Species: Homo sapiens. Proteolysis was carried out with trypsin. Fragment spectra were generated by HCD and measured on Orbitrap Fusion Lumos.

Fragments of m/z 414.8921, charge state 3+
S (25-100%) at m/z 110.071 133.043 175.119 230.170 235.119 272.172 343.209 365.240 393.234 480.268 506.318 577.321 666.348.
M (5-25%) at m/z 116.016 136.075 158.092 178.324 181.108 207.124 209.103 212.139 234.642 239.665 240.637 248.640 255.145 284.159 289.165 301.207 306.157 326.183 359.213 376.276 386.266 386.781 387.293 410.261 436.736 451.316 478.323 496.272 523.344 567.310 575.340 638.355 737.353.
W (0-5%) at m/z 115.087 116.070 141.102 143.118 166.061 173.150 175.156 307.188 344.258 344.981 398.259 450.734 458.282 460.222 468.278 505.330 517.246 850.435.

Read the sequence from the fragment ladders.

Neutral precursor mass: 1241.654 Da, from m/z 414.8921 at charge 3+.

y series | from C-terminus | start H2O + H+ (19.018):
y1 175.119: +156.101 = R
y2 272.172: +97.053 = P
y3 343.209: +71.037 = A
y4 480.268: +137.059 = H
y5 577.321: +97.053 = P
y6 737.353: +160.032 = C(+57.02)
y7 850.435: +113.082 = L/I
Gap between the last y ion and the whole peptide (MH+): 392.23 = Y with the terminal +229.16

The b ladder begins at 1.007 (a proton) and is read from the N-terminus:
b1 393.234: +392.227 = Y with the terminal +229.16
b2 506.318: +113.084 = L/I
b3 666.348: +160.030 = C(+57.02)

The spectrum is assigned to [TMT6plex]-YIC[Carbamidomethyl]PHAPR, calculated mass 1241.654 Da. Caveat: nothing in these steps tells L from I.

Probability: 99%
Marked peaks: 110.071 -> imm(H), 133.043 -> imm(C(cam)), 136.075 -> imm(Y), 158.092 -> y1-NH3, 175.119 -> y1, 181.108 -> int HA-CO, 207.124 -> int PH-CO, 209.103 -> int HA, 230.170 -> whole tag, 235.119 -> int PH, 240.637 -> y4^2+, 255.145 -> y2-NH3, 272.172 -> y2, 289.165 -> y5^2+, 306.157 -> int PHA, 326.183 -> y3-NH3, 343.209 -> y3, 365.240 -> a1, 393.234 -> b1, 450.734 -> b5^2+, 478.323 -> a2, 480.268 -> y4, 506.318 -> b2, 577.321 -> y5, 638.355 -> a3, 666.348 -> b3, 737.353 -> y6, 850.435 -> y7